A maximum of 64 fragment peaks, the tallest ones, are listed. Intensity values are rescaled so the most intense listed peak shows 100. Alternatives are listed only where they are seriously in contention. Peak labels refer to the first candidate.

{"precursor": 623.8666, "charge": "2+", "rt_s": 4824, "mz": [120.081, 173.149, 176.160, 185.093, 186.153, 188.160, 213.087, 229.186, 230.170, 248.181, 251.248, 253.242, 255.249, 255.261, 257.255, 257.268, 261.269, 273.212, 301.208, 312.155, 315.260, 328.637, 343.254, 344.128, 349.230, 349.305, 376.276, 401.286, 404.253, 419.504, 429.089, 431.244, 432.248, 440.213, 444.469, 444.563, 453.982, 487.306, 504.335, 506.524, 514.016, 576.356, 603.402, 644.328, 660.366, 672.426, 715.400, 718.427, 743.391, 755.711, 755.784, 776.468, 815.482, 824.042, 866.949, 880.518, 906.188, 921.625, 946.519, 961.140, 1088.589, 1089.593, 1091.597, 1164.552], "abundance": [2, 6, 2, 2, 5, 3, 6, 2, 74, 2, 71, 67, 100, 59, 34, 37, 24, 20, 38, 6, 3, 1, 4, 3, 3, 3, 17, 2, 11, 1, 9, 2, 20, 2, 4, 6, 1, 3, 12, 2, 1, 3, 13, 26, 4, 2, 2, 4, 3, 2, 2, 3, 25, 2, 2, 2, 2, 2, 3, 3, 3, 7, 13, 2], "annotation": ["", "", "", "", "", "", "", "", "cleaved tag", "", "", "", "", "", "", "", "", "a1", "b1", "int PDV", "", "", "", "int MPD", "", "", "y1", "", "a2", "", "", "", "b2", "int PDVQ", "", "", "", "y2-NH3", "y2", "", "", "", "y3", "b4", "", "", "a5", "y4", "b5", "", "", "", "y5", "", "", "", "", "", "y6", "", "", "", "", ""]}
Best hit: [+229.1629]-AMPDVQK[+229.1629], probability 0.99
Error: +2.4 ppm
Cleavages seen: 6 of 6
Neutral mass: 1245.719 Da
Order not fixed by the main ion series: none

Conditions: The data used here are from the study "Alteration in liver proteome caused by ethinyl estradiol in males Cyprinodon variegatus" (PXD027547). The sample comes from Cyprinodon variegatus. Conditions of this sample: run type: fraction series; material: liver; sex: male; TMT mix: 5 ethinyl estradiol 100 ng/L pools and 5 solvent control (DMSO) pools; time: 7 days exposure. The proteins were cleaved with trypsin. Spectrometer: LTQ Orbitrap Elite.